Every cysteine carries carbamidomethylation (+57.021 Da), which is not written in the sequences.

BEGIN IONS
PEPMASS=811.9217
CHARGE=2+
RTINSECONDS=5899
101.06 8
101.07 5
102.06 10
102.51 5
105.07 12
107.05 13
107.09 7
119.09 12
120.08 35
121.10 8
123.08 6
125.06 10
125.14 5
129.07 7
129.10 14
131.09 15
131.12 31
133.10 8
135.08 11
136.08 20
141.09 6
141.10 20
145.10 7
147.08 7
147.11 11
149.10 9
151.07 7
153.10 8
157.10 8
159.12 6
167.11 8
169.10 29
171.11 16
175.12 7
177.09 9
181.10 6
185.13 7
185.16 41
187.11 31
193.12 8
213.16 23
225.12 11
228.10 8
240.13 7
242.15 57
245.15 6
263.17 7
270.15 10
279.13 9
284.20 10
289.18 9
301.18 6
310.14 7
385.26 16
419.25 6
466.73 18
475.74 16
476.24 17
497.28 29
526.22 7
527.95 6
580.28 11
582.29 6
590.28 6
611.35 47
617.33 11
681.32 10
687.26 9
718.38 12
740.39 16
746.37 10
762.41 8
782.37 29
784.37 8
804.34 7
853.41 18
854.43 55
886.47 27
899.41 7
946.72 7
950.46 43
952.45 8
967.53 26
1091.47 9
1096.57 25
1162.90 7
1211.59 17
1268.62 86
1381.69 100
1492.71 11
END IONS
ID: LQLGDEINEPEPIR [almost certain, 99%]
Modifications: none
Elemental formula: C70H115N19O25
Theoretical neutral mass: 1621.8312 Da
Error: -1.4 ppm
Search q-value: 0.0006
Species: Saccharomyces cerevisiae
Neutral mass: 1621.829 Da
Residues the ladder does not order: L1-Q2, P10-E11, P12-I13
Fragment ions: 101.07 [imm. Q], 102.06 [imm. E], 175.12 [y_1], 225.12 [b_2-NH3], 242.15 [b_2], 385.26 [y_3], 611.35 [y_5], 740.39 [y_6], 746.37 [y_13-H2O^2], 854.43 [y_7], 967.53 [y_8], 1096.57 [y_9], 1211.59 [y_10], 1268.62 [y_11], 1381.69 [y_12], 1492.71 [y_13-NH3]

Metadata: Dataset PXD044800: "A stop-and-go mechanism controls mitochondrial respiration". Source organism: Saccharomyces cerevisiae. Digest: trypsin. Instrument | Orbitrap Exploris 480.